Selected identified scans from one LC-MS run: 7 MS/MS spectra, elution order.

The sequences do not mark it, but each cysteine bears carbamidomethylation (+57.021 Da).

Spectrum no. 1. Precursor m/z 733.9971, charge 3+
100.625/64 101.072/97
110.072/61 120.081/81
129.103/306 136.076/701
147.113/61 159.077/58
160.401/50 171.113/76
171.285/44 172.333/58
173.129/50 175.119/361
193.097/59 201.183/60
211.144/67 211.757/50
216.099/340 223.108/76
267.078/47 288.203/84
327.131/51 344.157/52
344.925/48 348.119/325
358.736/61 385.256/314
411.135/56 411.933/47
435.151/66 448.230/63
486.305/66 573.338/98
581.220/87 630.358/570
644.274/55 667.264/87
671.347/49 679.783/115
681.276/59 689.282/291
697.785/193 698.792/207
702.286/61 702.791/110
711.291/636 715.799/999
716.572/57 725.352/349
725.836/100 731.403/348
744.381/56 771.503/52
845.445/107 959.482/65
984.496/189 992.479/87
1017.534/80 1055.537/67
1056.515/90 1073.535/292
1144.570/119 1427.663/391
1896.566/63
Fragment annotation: 175.12 -> y1 | 288.20 -> y2 | 385.26 -> y3 | 486.31 -> y4 | 573.34 -> y5 | 630.36 -> y6 | 731.40 -> y7 | 845.45 -> y8 | 959.48 -> y9 | 1073.54 -> y11 | 1144.57 -> y12 | 581.22 -> b5 | 1056.52 -> y11-17 | 348.12 -> b3-18 | 435.15 -> b4-18 | 344.16 -> int. QSQ | 101.07 -> imm(Q) | 136.08 -> imm(Y)
Peptide candidates:
1. DSYSQMQSQAGGNNTGSTPLR picked at isotope +1 (0.90)

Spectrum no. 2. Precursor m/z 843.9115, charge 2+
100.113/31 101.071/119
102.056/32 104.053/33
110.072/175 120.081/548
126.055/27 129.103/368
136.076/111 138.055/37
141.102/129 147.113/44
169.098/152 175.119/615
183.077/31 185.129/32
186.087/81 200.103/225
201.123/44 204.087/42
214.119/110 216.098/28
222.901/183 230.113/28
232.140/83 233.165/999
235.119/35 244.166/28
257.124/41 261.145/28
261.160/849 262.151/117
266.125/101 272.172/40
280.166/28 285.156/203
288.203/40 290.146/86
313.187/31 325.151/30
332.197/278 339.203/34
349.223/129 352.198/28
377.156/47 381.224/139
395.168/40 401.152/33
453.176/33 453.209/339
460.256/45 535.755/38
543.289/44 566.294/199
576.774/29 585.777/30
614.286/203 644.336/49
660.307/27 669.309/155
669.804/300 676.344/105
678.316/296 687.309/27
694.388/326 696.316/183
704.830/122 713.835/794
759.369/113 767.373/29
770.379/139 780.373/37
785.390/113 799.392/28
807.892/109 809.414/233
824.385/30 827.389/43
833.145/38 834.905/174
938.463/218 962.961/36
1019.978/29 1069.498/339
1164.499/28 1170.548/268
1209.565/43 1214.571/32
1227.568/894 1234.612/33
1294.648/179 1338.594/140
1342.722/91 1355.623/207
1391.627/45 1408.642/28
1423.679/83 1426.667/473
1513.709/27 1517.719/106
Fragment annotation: 175.12 -> y1 | 290.15 -> y2 | 453.21 -> y3 | 566.29 -> y4 | 694.39 -> y5 | 809.41 -> y6 | 938.46 -> y7 | 1069.50 -> y8 | 1170.55 -> y9 | 585.78 -> y9^2 | 1227.57 -> y10 | 614.29 -> y10^2 | 1355.62 -> y11 | 678.32 -> y11^2 | 1426.67 -> y12 | 713.84 -> y12^2 | 770.38 -> y13^2 | 261.16 -> b2 | 332.20 -> b3 | 460.26 -> b4 | 1234.61 -> b11 | 576.77 -> y9-18^2 | 1209.57 -> y10-18 | 1338.59 -> y11-17 | 669.31 -> y11-18^2 | 669.80 -> y11-17^2 | 1408.64 -> y12-18 | 704.83 -> y12-18^2 | 233.17 -> a2 | 834.91 -> parent-18^2 | 185.13 -> int. LA | 186.09 -> int. QG | 200.10 -> int. AQ | 257.12 -> int. AQG | 313.19 -> int. LAQ | 101.07 -> imm(Q) | 102.06 -> imm(E) | 104.05 -> imm(M) | 120.08 -> imm(F) | 136.08 -> imm(Y)
Peptide candidates:
1. FLAQGTMEDKIYDR (0.99)

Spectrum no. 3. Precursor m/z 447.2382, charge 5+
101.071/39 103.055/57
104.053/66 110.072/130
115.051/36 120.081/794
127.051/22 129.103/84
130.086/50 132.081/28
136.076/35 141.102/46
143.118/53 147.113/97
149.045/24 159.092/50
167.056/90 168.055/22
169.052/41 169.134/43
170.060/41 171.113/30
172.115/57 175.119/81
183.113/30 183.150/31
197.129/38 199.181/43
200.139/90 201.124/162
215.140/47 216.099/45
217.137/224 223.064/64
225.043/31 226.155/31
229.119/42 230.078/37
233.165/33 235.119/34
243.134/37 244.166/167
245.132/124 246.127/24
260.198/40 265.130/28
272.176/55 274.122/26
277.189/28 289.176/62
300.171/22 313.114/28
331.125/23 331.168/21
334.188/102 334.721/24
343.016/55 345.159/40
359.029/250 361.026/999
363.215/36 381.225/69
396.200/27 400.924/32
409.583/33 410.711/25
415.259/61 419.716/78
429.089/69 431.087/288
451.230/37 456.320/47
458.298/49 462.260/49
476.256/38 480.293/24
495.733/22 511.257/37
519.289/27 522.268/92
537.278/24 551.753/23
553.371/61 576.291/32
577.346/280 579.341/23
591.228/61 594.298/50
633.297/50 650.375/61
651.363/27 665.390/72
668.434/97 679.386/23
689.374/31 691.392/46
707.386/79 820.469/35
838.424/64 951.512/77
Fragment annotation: 147.11 -> y1 | 244.17 -> y2 | 381.23 -> y3 | 480.29 -> y4 | 577.35 -> y5 | 289.18 -> y5^2 | 691.39 -> y6 | 511.26 -> y10^2 | 245.13 -> b2 | 838.42 -> b7 | 419.72 -> b7^2 | 951.51 -> b8 | 476.26 -> b8^2 | 129.10 -> y1-18 | 130.09 -> y1-17 | 226.16 -> y2-18 | 363.22 -> y3-18 | 410.71 -> b7-18^2 | 217.14 -> a2 | 230.08 -> int. GGD | 313.11 -> int. DTN-18 | 331.13 -> int. DTN | 334.19 -> int. PVH | 101.07 -> imm(Q) | 104.05 -> imm(M) | 110.07 -> imm(H) | 120.08 -> imm(F)
Peptide candidates:
1. MLINQHTLLFGGDTNPVHPK (0.99)

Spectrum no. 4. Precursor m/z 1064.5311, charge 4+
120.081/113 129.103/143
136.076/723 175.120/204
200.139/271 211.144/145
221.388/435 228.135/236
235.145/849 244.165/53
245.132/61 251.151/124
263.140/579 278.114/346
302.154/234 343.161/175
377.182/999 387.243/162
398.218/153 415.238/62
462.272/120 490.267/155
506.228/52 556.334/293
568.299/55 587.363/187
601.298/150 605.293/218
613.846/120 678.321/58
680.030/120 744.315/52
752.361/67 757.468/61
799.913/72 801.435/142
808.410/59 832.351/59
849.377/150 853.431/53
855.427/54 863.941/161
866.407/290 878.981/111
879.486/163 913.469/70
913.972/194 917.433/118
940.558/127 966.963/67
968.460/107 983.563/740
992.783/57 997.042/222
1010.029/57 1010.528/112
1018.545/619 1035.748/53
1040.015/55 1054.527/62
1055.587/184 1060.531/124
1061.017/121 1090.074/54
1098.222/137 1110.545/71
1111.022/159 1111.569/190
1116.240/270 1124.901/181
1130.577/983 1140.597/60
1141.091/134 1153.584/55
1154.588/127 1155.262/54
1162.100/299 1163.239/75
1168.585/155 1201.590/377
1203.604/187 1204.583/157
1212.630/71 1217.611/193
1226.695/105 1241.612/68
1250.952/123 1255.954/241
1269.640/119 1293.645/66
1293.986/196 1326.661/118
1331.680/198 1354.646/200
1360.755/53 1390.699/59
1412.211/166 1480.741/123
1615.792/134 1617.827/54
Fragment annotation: 175.12 -> y1 | 587.36 -> y5 | 757.47 -> y7 | 983.56 -> y9 | 556.33 -> y10^2 | 1226.70 -> y11 | 613.85 -> y11^2 | 799.91 -> y14^2 | 863.94 -> y15^2 | 913.47 -> y16^2 | 1018.55 -> y18^2 | 1111.57 -> y20^2 | 1162.10 -> y21^2 | 1326.66 -> y24^2 | 1098.22 -> y30^3 | 1130.58 -> y31^3 | 1168.59 -> y32^3 | 1217.61 -> y33^3 | 1255.95 -> y34^3 | 1293.65 -> y35^3 | 263.14 -> b2 | 377.18 -> b3 | 490.27 -> b4 | 605.29 -> b5 | 752.36 -> b6 | 866.41 -> b7 | 917.43 -> b16^2 | 966.96 -> b17^2 | 855.43 -> y15-17^2 | 1010.03 -> y18-17^2 | 1153.58 -> y21-17^2 | 245.13 -> b2-18 | 849.38 -> b7-17 | 235.15 -> a2 | 462.27 -> a4 | 200.14 -> int. NL-28 | 211.14 -> int. PL | 228.14 -> int. NL | 278.11 -> int. YN | 343.16 -> int. NLD | 506.23 -> int. YNLD | 568.30 -> int. PPHVH | 120.08 -> imm(F) | 136.08 -> imm(Y) | 1010.53 -> y18-17^2+i | 1293.99 -> y35^3+i
Peptide candidates:
1. VYNLDFNPPHVHGIDDVTGEPLVQQEDDKPEAVAAR[+0.9840]LR (0.98)

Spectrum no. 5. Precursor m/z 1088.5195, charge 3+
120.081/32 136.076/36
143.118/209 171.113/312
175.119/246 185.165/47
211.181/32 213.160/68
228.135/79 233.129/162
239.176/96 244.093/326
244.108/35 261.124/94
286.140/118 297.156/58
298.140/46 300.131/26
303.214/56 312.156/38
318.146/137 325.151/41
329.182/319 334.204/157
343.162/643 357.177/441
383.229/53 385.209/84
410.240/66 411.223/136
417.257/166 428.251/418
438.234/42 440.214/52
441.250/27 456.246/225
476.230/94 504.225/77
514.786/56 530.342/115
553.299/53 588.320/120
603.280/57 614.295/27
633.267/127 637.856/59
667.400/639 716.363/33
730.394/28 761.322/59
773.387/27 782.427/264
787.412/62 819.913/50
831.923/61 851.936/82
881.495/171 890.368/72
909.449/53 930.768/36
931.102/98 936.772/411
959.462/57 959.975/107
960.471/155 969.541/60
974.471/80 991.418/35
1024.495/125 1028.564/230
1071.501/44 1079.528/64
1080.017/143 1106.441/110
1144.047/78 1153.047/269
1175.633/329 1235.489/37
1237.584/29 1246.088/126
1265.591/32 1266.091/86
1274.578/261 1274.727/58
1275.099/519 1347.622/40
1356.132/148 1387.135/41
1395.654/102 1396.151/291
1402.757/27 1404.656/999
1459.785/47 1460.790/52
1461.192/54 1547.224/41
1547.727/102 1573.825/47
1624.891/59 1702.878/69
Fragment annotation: 175.12 -> y1 | 303.21 -> y2 | 417.26 -> y3 | 530.34 -> y4 | 667.40 -> y5 | 334.20 -> y5^2 | 782.43 -> y6 | 881.50 -> y7 | 441.25 -> y7^2 | 1028.56 -> y8 | 514.79 -> y8^2 | 1175.63 -> y9 | 588.32 -> y9^2 | 637.86 -> y10^2 | 1402.76 -> y11 | 1459.79 -> y12 | 730.39 -> y12^2 | 1573.83 -> y13 | 787.41 -> y13^2 | 1702.88 -> y14 | 851.94 -> y14^2 | 909.45 -> y15^2 | 959.98 -> y16^2 | 1024.50 -> y17^2 | 1153.05 -> y19^2 | 1246.09 -> y20^2 | 1356.13 -> y22^2 | 1404.66 -> y23^2 | 1461.19 -> y24^2 | 1547.22 -> y26^2 | 171.11 -> b2 | 228.14 -> b3 | 343.16 -> b4 | 456.25 -> b5 | 553.30 -> b6 | 716.36 -> b7 | 773.39 -> b8 | 959.46 -> b9 | 1079.53 -> y18-18^2 | 1080.02 -> y18-17^2 | 1144.05 -> y19-18^2 | 1237.58 -> y20-17^2 | 1265.59 -> y21-18^2 | 1266.09 -> y21-17^2 | 1347.62 -> y22-17^2 | 1395.65 -> y23-18^2 | 1396.15 -> y23-17^2 | 325.15 -> b4-18 | 438.23 -> b5-18 | 143.12 -> a2 | 428.25 -> a5 | 233.13 -> int. PY-28 | 244.09 -> int. EN | 244.11 -> int. GW | 261.12 -> int. PY | 286.14 -> int. GDL | 300.13 -> int. NGQ | 318.15 -> int. PYG | 357.18 -> int. AGDL | 504.23 -> int. PYGW | 633.27 -> int. PYGWE | 761.32 -> int. PYGWEQ | 120.08 -> imm(F) | 136.08 -> imm(Y) | 960.47 -> y16^2+i | 1460.79 -> y12+i | 1547.73 -> y26^2+i
Peptide candidates:
1. VAGDLPYGWEQETDENGQVFFVDHINKR (0.99)

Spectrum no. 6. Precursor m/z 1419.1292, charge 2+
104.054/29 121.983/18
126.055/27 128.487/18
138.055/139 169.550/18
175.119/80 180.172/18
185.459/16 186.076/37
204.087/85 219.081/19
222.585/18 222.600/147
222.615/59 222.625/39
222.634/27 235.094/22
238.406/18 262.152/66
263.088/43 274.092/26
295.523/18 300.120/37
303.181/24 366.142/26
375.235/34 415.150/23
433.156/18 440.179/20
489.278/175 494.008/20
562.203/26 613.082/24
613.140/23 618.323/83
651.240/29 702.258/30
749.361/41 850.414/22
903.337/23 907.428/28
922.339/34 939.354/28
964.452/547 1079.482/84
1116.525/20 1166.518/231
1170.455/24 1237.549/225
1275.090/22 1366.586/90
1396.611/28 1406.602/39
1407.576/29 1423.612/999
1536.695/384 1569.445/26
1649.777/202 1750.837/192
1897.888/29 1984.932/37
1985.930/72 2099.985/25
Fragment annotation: 175.12 -> y1 | 262.15 -> y2 | 375.24 -> y3 | 489.28 -> y4 | 618.32 -> y5 | 749.36 -> y6 | 850.41 -> y7 | 907.43 -> y8 | 964.45 -> y9 | 1079.48 -> y10 | 1166.52 -> y11 | 1237.55 -> y12 | 1366.59 -> y13 | 1423.61 -> y14 | 1536.70 -> y15 | 1649.78 -> y16 | 1750.84 -> y17 | 1897.89 -> y18 | 1984.93 -> y19 | 263.09 -> b2 | 939.35 -> b9 | 433.16 -> b4-18 | 562.20 -> b5-18 | 922.34 -> b9-17 | 1170.46 -> b11-17 | 1396.61 -> b13-17 | 235.09 -> a2 | 219.08 -> int. MS | 104.05 -> imm(M) | 1985.93 -> y19+i
Peptide candidates:
1. MMSTESANSFTLIGEASDGGTMENLSR picked at isotope +1 (0.90)

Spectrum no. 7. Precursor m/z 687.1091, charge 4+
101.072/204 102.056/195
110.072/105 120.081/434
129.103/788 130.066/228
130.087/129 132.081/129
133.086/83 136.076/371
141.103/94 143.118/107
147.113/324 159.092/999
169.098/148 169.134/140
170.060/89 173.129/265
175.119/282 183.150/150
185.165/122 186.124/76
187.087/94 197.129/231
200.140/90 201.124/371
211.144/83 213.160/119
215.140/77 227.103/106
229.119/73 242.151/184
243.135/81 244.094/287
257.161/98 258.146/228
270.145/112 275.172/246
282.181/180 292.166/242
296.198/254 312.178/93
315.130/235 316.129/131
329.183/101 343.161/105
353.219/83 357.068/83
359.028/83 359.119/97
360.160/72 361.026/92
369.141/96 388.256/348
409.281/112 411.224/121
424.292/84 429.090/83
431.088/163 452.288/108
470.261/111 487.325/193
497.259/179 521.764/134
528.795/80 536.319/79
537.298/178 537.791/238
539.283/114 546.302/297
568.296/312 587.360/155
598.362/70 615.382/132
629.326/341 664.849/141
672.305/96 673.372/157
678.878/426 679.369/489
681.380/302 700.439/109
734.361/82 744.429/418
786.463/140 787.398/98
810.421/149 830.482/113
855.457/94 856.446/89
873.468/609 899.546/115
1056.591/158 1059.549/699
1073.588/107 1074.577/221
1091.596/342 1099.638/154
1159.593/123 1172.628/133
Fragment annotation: 147.11 -> y1 | 275.17 -> y2 | 388.26 -> y3 | 487.33 -> y4 | 615.38 -> y5 | 744.43 -> y6 | 873.47 -> y7 | 1059.55 -> y8 | 1172.63 -> y9 | 292.17 -> b2 | 587.36 -> b5 | 700.44 -> b6 | 1159.59 -> b10 | 129.10 -> y1-18 | 130.09 -> y1-17 | 257.16 -> y2-18 | 258.15 -> y2-17 | 598.36 -> y5-17 | 855.46 -> y7-18 | 856.45 -> y7-17 | 521.76 -> y8-17^2 | 296.20 -> int. PVV | 315.13 -> int. DQA | 343.16 -> int. DQV | 359.12 -> int. DDQ | 409.28 -> int. PVVL | 424.29 -> int. KPVV | 470.26 -> int. EQVL | 101.07 -> imm(Q) | 102.06 -> imm(E) | 136.08 -> imm(Y) | 159.09 -> imm(W)
Peptide candidates:
1. YKPVVLTDDQVDQALWEEQVLQK picked at isotope +1 (0.90)

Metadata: In terms of species, the sample is from Homo sapiens. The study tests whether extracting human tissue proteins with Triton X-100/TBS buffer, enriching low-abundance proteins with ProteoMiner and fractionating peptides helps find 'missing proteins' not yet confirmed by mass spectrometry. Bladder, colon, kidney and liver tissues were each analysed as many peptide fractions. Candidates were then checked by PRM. Experimental condition: material: kidney tissue; method: LC-MS/MS, Q Exactive HF. Proteolysis: trypsin. Peptides were fragmented with HCD.